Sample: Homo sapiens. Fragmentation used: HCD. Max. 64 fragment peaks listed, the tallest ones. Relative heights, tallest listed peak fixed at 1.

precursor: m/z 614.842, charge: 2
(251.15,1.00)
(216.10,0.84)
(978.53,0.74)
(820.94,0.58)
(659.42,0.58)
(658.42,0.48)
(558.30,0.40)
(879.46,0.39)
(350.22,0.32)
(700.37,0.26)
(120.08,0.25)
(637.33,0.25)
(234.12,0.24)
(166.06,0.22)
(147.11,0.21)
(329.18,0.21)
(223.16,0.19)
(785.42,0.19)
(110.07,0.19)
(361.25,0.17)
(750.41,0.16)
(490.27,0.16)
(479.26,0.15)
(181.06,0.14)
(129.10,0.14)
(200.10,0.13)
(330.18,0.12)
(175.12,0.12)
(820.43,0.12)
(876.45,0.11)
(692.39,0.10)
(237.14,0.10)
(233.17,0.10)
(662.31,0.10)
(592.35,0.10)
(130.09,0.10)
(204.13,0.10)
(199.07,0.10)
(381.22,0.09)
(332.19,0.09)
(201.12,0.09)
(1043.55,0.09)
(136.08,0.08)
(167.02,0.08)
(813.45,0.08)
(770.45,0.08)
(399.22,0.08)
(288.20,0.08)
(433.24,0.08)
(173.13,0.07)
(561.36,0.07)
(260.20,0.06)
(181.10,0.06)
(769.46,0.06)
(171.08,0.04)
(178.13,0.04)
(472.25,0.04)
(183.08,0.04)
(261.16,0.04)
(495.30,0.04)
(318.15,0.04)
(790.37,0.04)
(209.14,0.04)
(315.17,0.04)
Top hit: LHVEIFGTQGK, probability 0.99
PTMs: none; Chemical formula: C56H89N15O16; Explained intensity: 47%; Protein: Activin receptor type-1-like (ACVRL1, P37023); Protein positions: 313-323; Organism: Homo sapiens; Measured neutral mass: 1227.669 Da
Peak assignments: 110.07 [immonium H]; 120.08 [immonium F]; 129.10 [y1-H2O]; 130.09 [y1-NH3]; 147.11 [y1]; 204.13 [y2]; 209.14 [internal HV-CO]; 223.16 [a2]; 233.17 [internal IF-CO]; 237.14 [internal HV]; 251.15 [b2]; 261.16 [internal IF]; 315.17 [y3-NH3]; 332.19 [y3]; 350.22 [b3]; 433.24 [y4]; 472.25 [y5-H2O]; 479.26 [b4]; 490.27 [y5]; 558.30 [y10^2]; 592.35 [b5]; 637.33 [y6]; 750.41 [y7]; 879.46 [y8]; 978.53 [y9]